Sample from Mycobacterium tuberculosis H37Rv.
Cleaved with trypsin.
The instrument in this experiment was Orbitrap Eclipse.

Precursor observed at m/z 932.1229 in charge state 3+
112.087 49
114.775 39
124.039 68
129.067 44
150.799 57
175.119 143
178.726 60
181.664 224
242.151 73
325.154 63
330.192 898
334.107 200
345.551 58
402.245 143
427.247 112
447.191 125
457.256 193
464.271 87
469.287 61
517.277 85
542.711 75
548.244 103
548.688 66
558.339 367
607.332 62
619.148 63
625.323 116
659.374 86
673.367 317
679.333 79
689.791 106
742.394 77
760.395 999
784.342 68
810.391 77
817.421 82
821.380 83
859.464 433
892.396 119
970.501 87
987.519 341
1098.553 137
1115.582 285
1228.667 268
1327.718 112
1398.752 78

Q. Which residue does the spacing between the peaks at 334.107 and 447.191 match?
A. Here the gap is 113.084, a match for leucine or isoleucine (L/I) with its residue mass of 113.084.

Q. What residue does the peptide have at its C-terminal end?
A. R, that is, arginine.

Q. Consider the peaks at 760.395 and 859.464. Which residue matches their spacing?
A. Difference 99.069, in line with valine (V) (residue mass 99.068).

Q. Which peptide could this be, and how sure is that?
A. GM(ox)EITSSVADSSQSAVLQQVSN(deam)GVQVR
P(correct): 99%

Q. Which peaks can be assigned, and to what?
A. 175.119 is y1 | 402.245 is y3 | 558.339 is y5 | 673.367 is y6 | 760.395 is y7 | 859.464 is y8 | 987.519 is y9 | 1115.582 is y10 | 1228.667 is y11 | 1327.718 is y12 | 1398.752 is y13 | 334.107 is b3 | 447.191 is b4 | 548.244 is b5 | 821.380 is b8 | 892.396 is b9 | 742.394 is y7-H2O | 970.501 is y9-NH3 | 1098.553 is y10-NH3 | 242.151 is internal LQ | 112.087 is R-NH3 immonium

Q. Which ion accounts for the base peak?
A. Peak at m/z 760.395, assigned y7: the last 7 residues (SNGVQVR), charge 1+.

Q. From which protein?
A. Aspartate carbamoyltransferase catalytic subunit (pyrB, P9WIT7), residues 273 to 299.

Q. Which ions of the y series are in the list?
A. y1, y3, y5, y6, y7, y8, y9, y10, y11, y12 and y13.